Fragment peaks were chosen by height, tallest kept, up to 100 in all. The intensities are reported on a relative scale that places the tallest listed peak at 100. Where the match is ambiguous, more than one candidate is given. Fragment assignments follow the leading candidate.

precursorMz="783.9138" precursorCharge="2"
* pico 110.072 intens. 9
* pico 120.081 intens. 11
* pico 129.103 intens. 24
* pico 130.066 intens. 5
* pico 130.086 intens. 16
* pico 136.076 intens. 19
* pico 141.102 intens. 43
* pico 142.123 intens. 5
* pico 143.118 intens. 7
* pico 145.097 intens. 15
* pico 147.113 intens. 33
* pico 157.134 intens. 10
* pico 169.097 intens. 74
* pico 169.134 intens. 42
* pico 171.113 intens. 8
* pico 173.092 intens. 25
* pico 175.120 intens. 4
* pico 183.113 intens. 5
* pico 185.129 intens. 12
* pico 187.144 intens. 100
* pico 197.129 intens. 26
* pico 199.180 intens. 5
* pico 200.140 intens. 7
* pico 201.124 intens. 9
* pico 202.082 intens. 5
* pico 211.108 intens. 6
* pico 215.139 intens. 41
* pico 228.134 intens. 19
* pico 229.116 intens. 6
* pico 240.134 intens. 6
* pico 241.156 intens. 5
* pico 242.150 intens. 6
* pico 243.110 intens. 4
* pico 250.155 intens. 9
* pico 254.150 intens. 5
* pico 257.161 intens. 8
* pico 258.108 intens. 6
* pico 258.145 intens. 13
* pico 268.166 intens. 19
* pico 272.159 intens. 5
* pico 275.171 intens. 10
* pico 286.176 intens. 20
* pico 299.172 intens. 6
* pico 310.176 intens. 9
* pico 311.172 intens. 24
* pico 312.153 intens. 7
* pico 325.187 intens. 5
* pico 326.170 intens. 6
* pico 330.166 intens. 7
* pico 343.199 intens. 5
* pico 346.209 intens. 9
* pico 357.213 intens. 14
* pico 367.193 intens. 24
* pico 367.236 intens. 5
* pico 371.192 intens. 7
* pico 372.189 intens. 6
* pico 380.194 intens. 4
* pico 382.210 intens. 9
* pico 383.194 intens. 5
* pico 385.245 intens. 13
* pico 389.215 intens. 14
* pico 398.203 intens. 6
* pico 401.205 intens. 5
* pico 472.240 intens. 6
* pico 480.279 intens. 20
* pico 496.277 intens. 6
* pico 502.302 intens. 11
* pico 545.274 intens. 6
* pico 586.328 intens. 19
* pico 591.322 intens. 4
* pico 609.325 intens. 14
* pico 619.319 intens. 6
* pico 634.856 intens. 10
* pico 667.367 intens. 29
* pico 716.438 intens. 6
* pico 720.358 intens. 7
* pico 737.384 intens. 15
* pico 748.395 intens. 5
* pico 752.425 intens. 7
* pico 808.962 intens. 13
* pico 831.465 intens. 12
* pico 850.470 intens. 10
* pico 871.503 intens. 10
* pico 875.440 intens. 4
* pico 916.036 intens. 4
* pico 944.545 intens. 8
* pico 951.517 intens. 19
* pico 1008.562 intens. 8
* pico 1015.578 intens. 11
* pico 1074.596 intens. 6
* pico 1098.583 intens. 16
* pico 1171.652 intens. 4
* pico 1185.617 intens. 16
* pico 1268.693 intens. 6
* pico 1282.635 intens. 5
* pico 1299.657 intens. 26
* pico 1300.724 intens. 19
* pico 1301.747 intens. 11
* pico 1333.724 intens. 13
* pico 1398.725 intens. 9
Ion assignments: [(147.113, "y1 +K"), (310.176, "y2 +Y"), (480.279, "y4 +IG"), (609.325, "y5 +E"), (737.384, "y6 +Q"), (850.470, "y7 +I"), (951.517, "y8 +T"), (1098.583, "y9 +F"), (1185.617, "y10 +S"), (1299.657, "y11 +N"), (1398.725, "y12 +V"), (748.395, "y13^2 +P"), (169.097, "b2 +AP"), (268.166, "b3 +V"), (382.210, "b4 +N"), (129.103, "y1-18"), (130.086, "y1-17"), (720.358, "y6-17"), (1282.635, "y11-17"), (250.155, "b3-18"), (141.102, "a2"), (311.172, "int PVN"), (325.187, "int TIQ-18"), (343.199, "int TIQ"), (371.192, "int IQE"), (398.203, "int PVNS"), (472.240, "int TIQE"), (545.274, "int PVNSF"), (120.081, "imm F"), (136.076, "imm Y")]
ID: APVNSFTIQEIGYK
Estimated confidence: 99%
Modified residues: none
Mass error: +2.6 ppm
Explained intensity: 37%
Organism: Caenorhabditis elegans
Order not fixed by the main ion series: I11-G12

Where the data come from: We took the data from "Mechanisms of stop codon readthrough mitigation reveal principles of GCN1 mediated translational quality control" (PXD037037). Species listed for the study: Caenorhabditis elegans and Homo sapiens. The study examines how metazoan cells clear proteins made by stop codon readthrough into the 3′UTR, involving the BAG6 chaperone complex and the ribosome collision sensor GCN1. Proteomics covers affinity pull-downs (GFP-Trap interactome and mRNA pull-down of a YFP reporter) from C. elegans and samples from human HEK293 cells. Protease used: trypsin. Data were collected with HCD fragmentation on Q Exactive HF.